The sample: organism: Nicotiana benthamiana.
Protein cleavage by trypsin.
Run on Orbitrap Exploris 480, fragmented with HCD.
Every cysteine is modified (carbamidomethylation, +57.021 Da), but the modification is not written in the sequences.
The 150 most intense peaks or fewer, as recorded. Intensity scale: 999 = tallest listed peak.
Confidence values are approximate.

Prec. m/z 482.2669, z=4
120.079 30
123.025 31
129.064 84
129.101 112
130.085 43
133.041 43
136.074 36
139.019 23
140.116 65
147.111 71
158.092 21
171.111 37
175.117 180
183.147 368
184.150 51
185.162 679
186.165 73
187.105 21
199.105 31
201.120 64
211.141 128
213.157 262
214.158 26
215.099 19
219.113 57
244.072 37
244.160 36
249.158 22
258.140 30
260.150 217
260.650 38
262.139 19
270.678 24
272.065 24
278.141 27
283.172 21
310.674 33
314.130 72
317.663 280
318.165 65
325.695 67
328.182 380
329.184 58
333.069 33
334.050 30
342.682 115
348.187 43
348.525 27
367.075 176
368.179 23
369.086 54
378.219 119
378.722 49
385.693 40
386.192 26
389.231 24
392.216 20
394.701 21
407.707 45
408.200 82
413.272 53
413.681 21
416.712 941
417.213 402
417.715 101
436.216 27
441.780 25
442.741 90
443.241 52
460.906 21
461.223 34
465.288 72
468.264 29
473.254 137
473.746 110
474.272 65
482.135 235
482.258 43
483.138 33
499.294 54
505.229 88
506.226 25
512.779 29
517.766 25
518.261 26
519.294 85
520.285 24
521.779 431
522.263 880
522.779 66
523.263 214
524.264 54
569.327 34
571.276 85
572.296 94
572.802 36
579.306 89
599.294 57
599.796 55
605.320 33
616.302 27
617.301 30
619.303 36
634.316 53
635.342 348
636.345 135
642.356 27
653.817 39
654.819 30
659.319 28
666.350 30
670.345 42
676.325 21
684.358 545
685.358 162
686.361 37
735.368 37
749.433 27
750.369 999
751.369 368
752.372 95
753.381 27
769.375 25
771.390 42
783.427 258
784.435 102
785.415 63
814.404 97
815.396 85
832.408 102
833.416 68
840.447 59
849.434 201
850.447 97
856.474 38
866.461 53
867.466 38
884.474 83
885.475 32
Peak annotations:
y1+ +R	175.117
y4+ +STR	519.294
y4++	260.150
y5+ +D	634.316
y5++	317.663
y6+ +T	735.368
y7+ +P	832.408
y7++	416.712
y7+++	278.141
y8++ +I	473.254
y9++ +P	521.779
y9+++	348.187
y10++ +T	572.296
b2+ +IG	171.111
b6+	684.358
b6++	342.682
b7+ +V	783.427
b7++	392.216
b8+ +T	884.474
b8++	442.741
y1-NH3+	158.092
y7-H2O+	814.404
y7-NH3+	815.396
y7-H2O++	407.707
y7-NH3++	408.200
y9-H2O++	512.779
y12-H2O++	670.345
b6-H2O+	666.350
b8-H2O+	866.461
a8+	856.474
parent++++	482.258
internal PTD	314.130
internal PIPTD	524.264
y4++ iso1	260.650
y5++ iso1	318.165
y9+++ iso1	348.525
y7++ iso1	417.213
y7++ iso2	417.715
b8++ iso1	443.241
y10++ iso1	572.802
b6+ iso1	685.358
b6+ iso2	686.361
b7+ iso1	784.435
y7+ iso1	833.416
b8-H2O+ iso1	867.466
b8+ iso1	885.475
Putative IDs:
* IGRIEDVTPIPTDSTRR, probability 99%
Mods: none | Bonds covered: 10 of 16 | Neutral mass: 1925.038 Da | Order not shown by the fragments: I1-G2, R3-D6, S14-R16